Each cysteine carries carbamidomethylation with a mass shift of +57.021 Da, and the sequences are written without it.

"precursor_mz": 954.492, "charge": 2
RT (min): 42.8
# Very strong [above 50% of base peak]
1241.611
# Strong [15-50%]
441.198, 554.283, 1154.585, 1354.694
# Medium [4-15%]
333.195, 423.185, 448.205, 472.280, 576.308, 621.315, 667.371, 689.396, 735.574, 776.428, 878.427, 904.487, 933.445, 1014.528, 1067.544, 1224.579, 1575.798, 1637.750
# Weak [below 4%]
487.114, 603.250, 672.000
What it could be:
1. [Gln->pyro-Glu]-QLSELISSYQSLKDTGR, probability 0.99
PTMs: cyclisation to pyroglutamate on the N-terminus; Formula: C82H134N22O30; Monoisotopic mass: 1906.9636 Da; Share of listed intensity explained: 80%; Backbone bonds with an ion: 10 of 16; Measured neutral mass: 1906.969 Da; Order not shown by the fragments: Q1-E4, K13-D14, T15-R17
Ions assigned: 1241.611 is y11, 1354.694 is y12, 1154.585 is y10, 554.283 is b5, 441.198 is b4, 423.185 is b4-18, 1575.798 is b14, 1067.544 is y9, 1224.579 is y11-17, 667.371 is b6, 776.428 is y7, 621.315 is y11^2+, 904.487 is y8, 576.308 is y5, 689.396 is y6

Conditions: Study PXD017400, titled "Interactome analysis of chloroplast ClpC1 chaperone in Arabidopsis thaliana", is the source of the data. Source organism: Arabidopsis thaliana. Strep-Tactin XT affinity purification, SDS-PAGE, 6 gel slices per lane, in-gel trypsin digestion, nanoLC C18 100 min gradient, Q Exactive data-dependent MS/MS. Sample conditions: material: rosette leaf, StrepTactin affinity eluate. The digestion used trypsin. The data come from Q Exactive.